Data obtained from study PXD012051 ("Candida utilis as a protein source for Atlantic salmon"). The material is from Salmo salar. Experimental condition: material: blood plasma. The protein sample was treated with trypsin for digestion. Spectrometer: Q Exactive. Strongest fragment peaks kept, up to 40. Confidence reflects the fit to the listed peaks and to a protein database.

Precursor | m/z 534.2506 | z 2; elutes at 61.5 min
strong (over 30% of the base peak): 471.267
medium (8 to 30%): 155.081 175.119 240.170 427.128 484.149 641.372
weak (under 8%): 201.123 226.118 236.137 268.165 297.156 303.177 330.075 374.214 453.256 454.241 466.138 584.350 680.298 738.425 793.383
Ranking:
1) C[+39.9949]ADPGIPAGAR, fair
Measured neutral mass: 1066.487 Da
Peak annotations:
175.119  y1
303.177  y3
374.214  y4
471.267  y5
236.137  y5++
584.350  y6
641.372  y7
738.425  y8
330.075  b3
427.128  b4
484.149  b5
454.241  y5-NH3
466.138  b5-H2O
155.081  internal-PG
226.118  internal-PAG
268.165  internal-PGI
297.156  internal-PAGA